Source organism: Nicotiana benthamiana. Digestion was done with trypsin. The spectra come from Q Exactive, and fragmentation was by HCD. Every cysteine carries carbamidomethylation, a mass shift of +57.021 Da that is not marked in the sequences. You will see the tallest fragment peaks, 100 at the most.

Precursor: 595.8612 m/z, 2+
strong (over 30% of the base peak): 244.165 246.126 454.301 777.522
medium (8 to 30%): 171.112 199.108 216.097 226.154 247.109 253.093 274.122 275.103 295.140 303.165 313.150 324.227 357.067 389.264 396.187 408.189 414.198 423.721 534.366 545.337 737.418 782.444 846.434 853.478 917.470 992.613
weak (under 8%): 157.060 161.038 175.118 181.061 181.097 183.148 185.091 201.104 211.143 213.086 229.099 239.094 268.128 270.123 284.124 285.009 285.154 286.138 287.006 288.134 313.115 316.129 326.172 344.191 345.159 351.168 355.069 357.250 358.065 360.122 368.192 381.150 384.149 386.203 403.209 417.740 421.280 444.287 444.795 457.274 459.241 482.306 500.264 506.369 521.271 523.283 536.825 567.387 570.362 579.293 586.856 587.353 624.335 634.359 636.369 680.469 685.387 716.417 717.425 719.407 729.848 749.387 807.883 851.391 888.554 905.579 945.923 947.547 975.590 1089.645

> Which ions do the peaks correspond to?
y2+ +PK 244.165 | y3+ +L 357.250 | y4+ +P 454.301 | y5+ +L 567.387 | y6+ +L 680.469 | y7+ +P 777.522 | y7++ 389.264 | y8+ +Q 905.579 | y9+ +S 992.613 | y10++ +P 545.337 | b2+ +TP 199.108 | b3+ +S 286.138 | b4+ +Q 414.198 | b6+ +PL 624.335 | b7+ +L 737.418 | b9+ +PL 947.547 | y2-H2O+ 226.154 | y8-NH3+ 888.554 | y9-NH3+ 975.590 | y10-NH3++ 536.825 | b2-H2O+ 181.097 | b3-H2O+ 268.128 | b4-H2O+ 396.187 | b7-H2O+ 719.407 | a2+ 171.112 | a4+ 386.203 | precursor-H2O++ 586.856 | int(PL-CO) 183.148 | int(PS) 185.091 | int(PL) 211.143 | int(SQ) 216.097 | int(PSQ-H2O) 295.140 | int(PSQ) 313.150 | int(PLL) 324.227 | int(PLLP) 421.280 | int(PSQPL) 523.283 | int(PLLPL) 534.366 | int(PSQPLL) 636.369 | precursor-H2O++ M+1 587.353

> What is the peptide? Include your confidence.
TPSQPLLPLPK
Match confidence: 0.99
Could also be: -

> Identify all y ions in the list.
y2, y3, y4, y5, y6, y7, y8, y9 and y10.

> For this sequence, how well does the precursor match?
The calculated m/z comes out at 595.8608, for an error of +0.7 ppm.

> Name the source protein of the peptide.
Lysosomal beta glucosidase-like (LOC104234444, A0A1U7X9H3, Nicotiana sylvestris), residues 420 to 430; it is shared, with other genes numbering 2.